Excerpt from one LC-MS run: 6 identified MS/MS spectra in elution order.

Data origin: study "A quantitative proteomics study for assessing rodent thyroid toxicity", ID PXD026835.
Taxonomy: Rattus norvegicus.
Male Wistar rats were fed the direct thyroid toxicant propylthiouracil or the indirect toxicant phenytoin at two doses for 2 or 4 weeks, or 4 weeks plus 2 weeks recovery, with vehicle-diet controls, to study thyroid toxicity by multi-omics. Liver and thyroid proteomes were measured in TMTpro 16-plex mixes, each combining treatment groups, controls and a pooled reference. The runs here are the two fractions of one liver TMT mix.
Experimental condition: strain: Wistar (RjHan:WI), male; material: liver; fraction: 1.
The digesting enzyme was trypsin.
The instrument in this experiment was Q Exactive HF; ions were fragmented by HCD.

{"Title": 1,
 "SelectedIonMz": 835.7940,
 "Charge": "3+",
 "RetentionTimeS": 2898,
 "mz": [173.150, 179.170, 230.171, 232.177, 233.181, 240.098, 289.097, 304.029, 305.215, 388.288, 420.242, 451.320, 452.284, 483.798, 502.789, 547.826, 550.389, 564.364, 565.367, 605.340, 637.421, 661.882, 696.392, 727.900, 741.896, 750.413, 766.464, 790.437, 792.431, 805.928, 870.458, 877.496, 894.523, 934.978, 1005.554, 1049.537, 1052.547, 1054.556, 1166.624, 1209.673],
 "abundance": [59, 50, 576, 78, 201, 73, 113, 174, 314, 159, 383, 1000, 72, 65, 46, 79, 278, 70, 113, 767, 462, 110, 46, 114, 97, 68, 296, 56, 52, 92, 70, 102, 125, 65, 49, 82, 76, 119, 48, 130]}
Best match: (tmtpro)-DK(tmtpro)NQDLC(cam)QQESVK(tmtpro) isolated at M+1
Reliability: 99%
Elemental formula: C87[13C]21H181N23[15N]6O35S
Intensity explained: 66%
Organism: Rattus norvegicus
Order not shown by the fragments: K2-N3
Explained peaks: {"451.320": "y1+", "605.340": "b5++", "637.421": "y3+", "420.242": "b1+", "305.215": "intact tag", "766.464": "y4+", "550.389": "y2+", "1209.673": "b5+", "894.523": "y5+", "289.097": "internal-C(cam)Q", "661.882": "b6++", "877.496": "y5-NH3+", "741.896": "b7++", "805.928": "b8++", "547.826": "b4++", "483.798": "b3++", "790.437": "internal-K(tmtpro)NQD", "1005.554": "y6-NH3+", "502.789": "y6-H2O++"}

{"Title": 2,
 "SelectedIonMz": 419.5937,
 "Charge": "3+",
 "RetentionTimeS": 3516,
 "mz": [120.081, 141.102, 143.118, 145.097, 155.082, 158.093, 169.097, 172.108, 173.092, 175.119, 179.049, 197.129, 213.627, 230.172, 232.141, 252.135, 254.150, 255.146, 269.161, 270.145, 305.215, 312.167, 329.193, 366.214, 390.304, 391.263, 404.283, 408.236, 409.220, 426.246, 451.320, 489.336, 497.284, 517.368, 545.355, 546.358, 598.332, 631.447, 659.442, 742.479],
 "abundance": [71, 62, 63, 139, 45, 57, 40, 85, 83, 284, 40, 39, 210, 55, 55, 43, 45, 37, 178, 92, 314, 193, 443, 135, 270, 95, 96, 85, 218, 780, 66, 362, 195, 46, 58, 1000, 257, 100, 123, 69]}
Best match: (tmtpro)-IAGITAPPGR
Reliability: 99%
Elemental formula: C50[13C]7H98N14[15N]2O15
Intensity explained: 83%
Organism: Rattus norvegicus
Order not shown by the fragments: I1-A2
Explained peaks: {"546.358": "b3+", "426.246": "y4+", "329.193": "y3+", "489.336": "b2+", "305.215": "intact tag", "175.119": "y1+", "390.304": "a1+", "598.332": "y6+", "409.220": "y4-NH3+", "213.627": "y4++", "497.284": "y5+", "312.167": "y3-NH3+", "145.097": "internal-TA-CO", "659.442": "b4+", "631.447": "a4+", "270.145": "internal-TAP", "408.236": "y4-H2O+", "173.092": "internal-TA", "742.479": "b5-H2O+", "141.102": "internal-AP-CO", "158.093": "y1-NH3+", "232.141": "y2+", "155.082": "internal-PG", "252.135": "internal-PPG", "169.097": "internal-AP"}

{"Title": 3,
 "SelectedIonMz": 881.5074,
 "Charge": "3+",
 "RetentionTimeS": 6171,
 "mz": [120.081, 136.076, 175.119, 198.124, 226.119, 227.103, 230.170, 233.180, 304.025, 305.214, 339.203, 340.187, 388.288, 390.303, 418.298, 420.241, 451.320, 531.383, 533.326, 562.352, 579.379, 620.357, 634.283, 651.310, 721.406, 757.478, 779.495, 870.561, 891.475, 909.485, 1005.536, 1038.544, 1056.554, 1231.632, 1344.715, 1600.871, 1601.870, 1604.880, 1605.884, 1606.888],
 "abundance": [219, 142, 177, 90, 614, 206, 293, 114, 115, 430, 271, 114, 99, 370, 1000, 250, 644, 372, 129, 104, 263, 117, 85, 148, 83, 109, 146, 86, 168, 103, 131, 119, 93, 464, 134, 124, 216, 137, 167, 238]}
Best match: (tmtpro)-DISTSTFPEPQLLQSIQK(tmtpro) isolated at M+2
Reliability: 85%
Other contenders: none of these (15%)
Elemental formula: C106[13C]14H196N24[15N]4O37
Intensity explained: 35%
Order not shown by the fragments: S5-T6, P8-Q14, S15-I16
Explained peaks: {"451.320": "y1+", "305.214": "intact tag", "339.203": "internal-PQL", "579.379": "y2+", "420.241": "b1+", "120.081": "imm. F", "891.475": "b6-H2O+", "779.495": "y4+", "533.326": "b2+", "1038.544": "b7-H2O+", "620.357": "b3+", "562.352": "y2-NH3+", "909.485": "b6+", "1056.554": "b7+", "721.406": "b4+"}

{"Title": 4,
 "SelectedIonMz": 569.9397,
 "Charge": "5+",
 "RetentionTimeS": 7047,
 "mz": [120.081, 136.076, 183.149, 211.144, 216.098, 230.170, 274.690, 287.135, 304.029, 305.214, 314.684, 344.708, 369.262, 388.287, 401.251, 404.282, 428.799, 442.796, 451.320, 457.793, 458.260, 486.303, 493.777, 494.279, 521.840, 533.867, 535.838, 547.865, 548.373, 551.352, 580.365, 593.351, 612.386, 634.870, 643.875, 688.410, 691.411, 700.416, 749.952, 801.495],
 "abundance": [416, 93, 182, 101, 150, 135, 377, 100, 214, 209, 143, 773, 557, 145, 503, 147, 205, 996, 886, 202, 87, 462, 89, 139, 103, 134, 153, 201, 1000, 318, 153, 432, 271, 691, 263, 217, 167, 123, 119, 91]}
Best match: (tmtpro)-VFHLLGVDTLVVTNAAGGLNPK(tmtpro) isolated at M+2
Reliability: 95%
Elemental formula: C118[13C]14H217N29[15N]4O35
Intensity explained: 66%
Organism: Rattus norvegicus
Order not shown by the fragments: V12-N20
Explained peaks: {"548.373": "y2+", "451.320": "y1+", "344.708": "b3++", "634.870": "b9-H2O++", "401.251": "b4++", "486.303": "b6++", "593.351": "b8++", "120.081": "imm. F", "274.690": "y2++", "551.352": "b2+", "643.875": "b9++", "688.410": "b3+", "305.214": "intact tag", "457.793": "b5++", "691.411": "b10-H2O++", "535.838": "b7++", "216.098": "internal-TN", "404.282": "b1+", "700.416": "b10++", "749.952": "b11++", "287.135": "internal-TNA", "801.495": "b4+"}

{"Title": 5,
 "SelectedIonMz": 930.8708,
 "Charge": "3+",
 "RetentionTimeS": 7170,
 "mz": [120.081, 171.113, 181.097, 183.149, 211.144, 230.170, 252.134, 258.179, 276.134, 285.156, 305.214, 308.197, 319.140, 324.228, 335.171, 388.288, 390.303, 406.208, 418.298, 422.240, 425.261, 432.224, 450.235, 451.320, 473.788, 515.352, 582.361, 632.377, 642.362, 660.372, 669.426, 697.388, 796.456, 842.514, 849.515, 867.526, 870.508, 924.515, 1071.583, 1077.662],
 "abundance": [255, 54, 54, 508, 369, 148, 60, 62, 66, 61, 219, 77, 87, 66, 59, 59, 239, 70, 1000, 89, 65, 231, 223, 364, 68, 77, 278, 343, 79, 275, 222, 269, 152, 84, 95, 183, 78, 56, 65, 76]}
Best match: (tmtpro)-LPPGPTPLPIIGNFFQVDMK(tmtpro) isolated at M+1
Reliability: 99%
Elemental formula: C120[13C]14H211N25[15N]4O32S
Intensity explained: 79%
Organism: Rattus norvegicus
Order not shown by the fragments: P3-G4, P5-T6, P7-L8, P9-F14
Explained peaks: {"418.298": "b1+", "183.149": "internal-PL-CO", "211.144": "internal-PL", "451.320": "y1+", "582.361": "y2+", "697.388": "y3+", "120.081": "imm. F", "390.303": "a1+", "432.224": "internal-IGNF", "450.235": "internal-PPGPT", "669.426": "b4+", "305.214": "intact tag", "867.526": "b6+", "796.456": "y4+", "849.515": "b6-H2O+", "319.140": "internal-GNF", "642.362": "internal-PIIGNF", "515.352": "b2+", "308.197": "internal-PLP", "1077.662": "b8+", "324.228": "internal-LPI", "276.134": "internal-FQ", "1071.583": "y6+", "285.156": "internal-IGN", "252.134": "internal-PPG", "924.515": "y5+", "171.113": "internal-IG"}

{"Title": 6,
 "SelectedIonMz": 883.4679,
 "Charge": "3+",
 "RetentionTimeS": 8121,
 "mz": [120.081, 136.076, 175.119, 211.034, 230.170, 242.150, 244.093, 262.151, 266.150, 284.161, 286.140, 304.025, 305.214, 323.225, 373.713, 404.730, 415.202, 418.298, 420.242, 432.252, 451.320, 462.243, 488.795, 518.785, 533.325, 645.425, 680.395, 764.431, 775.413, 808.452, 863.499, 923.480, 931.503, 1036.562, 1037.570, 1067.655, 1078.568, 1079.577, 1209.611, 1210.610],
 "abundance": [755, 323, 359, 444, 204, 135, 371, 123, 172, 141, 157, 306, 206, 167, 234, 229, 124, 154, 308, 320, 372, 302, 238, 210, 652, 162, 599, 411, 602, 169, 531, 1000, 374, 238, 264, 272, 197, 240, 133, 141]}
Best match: (tmtpro)-DLFQDLVADVM(ox)FGVPSVMVSR isolated at M+3
Reliability: 90%
Elemental formula: C112[13C]7H190N26[15N]2O35S2
Intensity explained: 57%
Organism: Rattus norvegicus
Order not shown by the fragments: V7-M11, G13-V14, P15-V19
Explained peaks: {"923.480": "b5+", "120.081": "imm. F", "533.325": "b2+", "775.413": "y7+", "680.395": "b3+", "931.503": "y9+", "244.093": "internal-QD", "175.119": "y1+", "420.242": "b1+", "1037.570": "b6+ 13C", "1079.577": "y10+ 13C", "1036.562": "b6+", "305.214": "intact tag", "1078.568": "y10+", "266.150": "internal-VPS-H2O", "808.452": "b4+", "286.140": "internal-VAD", "284.161": "internal-VPS", "415.202": "internal-PSVM", "262.151": "y2+"}